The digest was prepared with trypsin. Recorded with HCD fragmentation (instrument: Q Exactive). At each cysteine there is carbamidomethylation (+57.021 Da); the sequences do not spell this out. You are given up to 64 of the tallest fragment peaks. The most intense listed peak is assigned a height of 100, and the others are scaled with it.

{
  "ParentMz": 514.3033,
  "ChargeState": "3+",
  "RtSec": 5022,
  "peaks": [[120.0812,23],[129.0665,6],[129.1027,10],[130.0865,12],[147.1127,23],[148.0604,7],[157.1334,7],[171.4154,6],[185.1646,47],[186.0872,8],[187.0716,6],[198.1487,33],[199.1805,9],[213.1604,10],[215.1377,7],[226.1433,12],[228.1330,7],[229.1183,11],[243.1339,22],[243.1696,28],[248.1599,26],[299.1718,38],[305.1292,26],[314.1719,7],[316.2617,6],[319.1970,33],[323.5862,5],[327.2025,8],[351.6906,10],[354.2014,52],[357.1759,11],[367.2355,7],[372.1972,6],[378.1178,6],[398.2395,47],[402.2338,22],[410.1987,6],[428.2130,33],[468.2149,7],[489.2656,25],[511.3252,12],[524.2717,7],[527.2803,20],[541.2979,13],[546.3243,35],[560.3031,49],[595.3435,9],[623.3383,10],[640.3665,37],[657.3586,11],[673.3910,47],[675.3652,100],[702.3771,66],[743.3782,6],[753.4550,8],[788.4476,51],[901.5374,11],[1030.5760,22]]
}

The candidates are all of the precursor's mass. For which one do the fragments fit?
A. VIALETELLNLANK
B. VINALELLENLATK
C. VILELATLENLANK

Answer: B
The matched b and y ions number 2 for A, 14 for B and 2 for C.

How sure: 99%
Matched peaks: 129.1027 is y1-H2O, 130.0865 is y1-NH3, 147.1127 is y1, 185.1646 is a2, 186.0872 is NA internal, 213.1604 is b2, 215.1377 is LE-CO internal, 228.1330 is IN internal, 243.1339 is LE internal, 248.1599 is y2, 299.1718 is INA internal, 314.1719 is ALE internal, 319.1970 is y3, 327.2025 is b3, 357.1759 is LEN internal, 398.2395 is b4, 428.2130 is NALE internal, 511.3252 is b5, 546.3243 is y5, 623.3383 is b6-NH3, 640.3665 is b6, 657.3586 is y6-H2O, 675.3652 is y6, 753.4550 is b7, 788.4476 is y7, 901.5374 is y8, 1030.5760 is y9